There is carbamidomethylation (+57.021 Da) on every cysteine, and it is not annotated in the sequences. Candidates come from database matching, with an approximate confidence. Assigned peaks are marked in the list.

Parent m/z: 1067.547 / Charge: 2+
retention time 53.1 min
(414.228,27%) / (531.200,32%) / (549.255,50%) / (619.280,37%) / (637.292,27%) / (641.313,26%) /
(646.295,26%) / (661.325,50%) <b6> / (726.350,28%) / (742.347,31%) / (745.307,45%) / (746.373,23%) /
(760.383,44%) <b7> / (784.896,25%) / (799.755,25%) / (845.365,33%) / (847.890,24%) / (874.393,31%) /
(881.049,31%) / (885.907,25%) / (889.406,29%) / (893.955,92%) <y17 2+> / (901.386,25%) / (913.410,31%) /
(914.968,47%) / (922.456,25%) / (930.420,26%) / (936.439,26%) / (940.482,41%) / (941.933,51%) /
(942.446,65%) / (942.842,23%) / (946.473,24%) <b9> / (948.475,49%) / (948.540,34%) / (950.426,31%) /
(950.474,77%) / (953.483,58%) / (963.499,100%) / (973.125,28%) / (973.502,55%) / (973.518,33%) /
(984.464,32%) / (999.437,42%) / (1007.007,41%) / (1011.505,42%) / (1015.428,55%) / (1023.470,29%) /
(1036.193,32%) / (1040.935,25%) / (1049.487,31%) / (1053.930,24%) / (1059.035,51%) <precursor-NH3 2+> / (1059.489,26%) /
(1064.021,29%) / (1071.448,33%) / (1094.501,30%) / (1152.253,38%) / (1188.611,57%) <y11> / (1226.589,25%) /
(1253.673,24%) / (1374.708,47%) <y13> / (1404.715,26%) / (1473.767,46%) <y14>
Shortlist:
* FLSPSEVSVDTIDGENVVVK - tentative, 60%
Observed mass: 2133.079 Da

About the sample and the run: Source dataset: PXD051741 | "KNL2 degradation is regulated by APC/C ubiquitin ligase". Organism: Arabidopsis thaliana. The sample: extract: IgG bead affinity purification, in-gel tryptic digest. Proteolytic enzyme: trypsin. Data were collected on maXis.